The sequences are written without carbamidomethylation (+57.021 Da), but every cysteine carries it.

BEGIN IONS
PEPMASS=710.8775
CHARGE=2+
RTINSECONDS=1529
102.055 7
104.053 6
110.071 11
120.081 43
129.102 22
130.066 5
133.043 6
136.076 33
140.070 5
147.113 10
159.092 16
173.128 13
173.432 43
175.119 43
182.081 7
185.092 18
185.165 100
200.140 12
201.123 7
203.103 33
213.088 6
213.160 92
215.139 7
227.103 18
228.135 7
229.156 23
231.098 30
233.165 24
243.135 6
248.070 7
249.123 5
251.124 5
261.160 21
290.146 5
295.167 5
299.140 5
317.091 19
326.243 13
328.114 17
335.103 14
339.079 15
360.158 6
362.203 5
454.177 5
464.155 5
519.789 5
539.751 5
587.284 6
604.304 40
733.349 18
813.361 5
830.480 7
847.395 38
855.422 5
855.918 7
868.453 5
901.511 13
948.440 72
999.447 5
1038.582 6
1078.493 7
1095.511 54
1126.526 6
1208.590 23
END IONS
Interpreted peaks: 175.12 = y1 | 290.15 = y2 | 604.30 = y5 | 733.35 = y6 | 847.40 = y7 | 948.44 = y8 | 1095.51 = y9 | 1208.59 = y10 | 213.16 = b2 | 326.24 = b3 | 587.28 = y5-NH3 | 1078.49 = y9-NH3 | 539.75 = y9-NH3²⁺ | 185.17 = a2 | 200.14 = NI-CO internal | 228.14 = NI internal | 233.17 = IF-CO internal | 249.12 = FT internal | 261.16 = IF internal | 102.06 = imm. E | 120.08 = imm. F
Putative peptide: LVIFTNESNIDR
Confidence: 99%
Close rivals: -
PTMs: none; Calculated monoisotopic mass: 1419.7358 Da; Intensity explained: 56%; Backbone bonds with an ion: 8 of 11; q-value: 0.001; Observed mass: 1419.740 Da

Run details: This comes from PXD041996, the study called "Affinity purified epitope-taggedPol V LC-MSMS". Source species: Arabidopsis thaliana. Sample details: strain: T87 cell line; material: cultured cells; genotype: stably expressing 3xFLAG-10xHis-NRPE1 and GFP; extract: anti-FLAG affinity purified Pol V complex; medium: JPL3 medium. The protein sample was treated with trypsin for digestion. MS instrument: Q Exactive | fragmentation: HCD.